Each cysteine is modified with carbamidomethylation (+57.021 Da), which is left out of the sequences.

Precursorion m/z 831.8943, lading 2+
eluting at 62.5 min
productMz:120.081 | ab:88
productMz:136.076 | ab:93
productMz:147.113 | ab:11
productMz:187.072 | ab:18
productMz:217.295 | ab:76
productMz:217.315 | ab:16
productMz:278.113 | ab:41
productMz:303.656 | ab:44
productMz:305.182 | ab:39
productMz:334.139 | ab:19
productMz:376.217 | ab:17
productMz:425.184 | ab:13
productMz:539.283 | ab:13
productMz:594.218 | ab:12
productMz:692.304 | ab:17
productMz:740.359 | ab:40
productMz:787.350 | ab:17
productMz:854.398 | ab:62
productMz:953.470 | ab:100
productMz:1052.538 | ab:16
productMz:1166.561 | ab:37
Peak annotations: y1 +K (147.113), y3 +TG (305.182), y4 +A (376.217), y5 +Y (539.283), y8 +GGS (740.359), y9 +N (854.398), y10 +V (953.470), y11 +V (1052.538), b2 +EG (187.072), b3 +F (334.139), b5-NH3 (594.218), b6-H2O (692.304), internal YN (278.113), internal FYN (425.184), immonium F (120.081), immonium Y (136.076)
Putative IDs:
* EGFYNVVNGGSYATGK	confident
Modifications: none; Calculated mass: 1661.7686 Da; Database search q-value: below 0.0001; Source protein: Penicillin-binding protein PBP2B (pbp2b, A0AAX1JZC5); Position in protein: 594-609; Stretches of unproven order: E1-G2, Y4-N5, G9-S11, T14-G15

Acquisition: Species of origin: Streptococcus mutans serotype C. Cleaved with trypsin. Spectra from Q Exactive HF.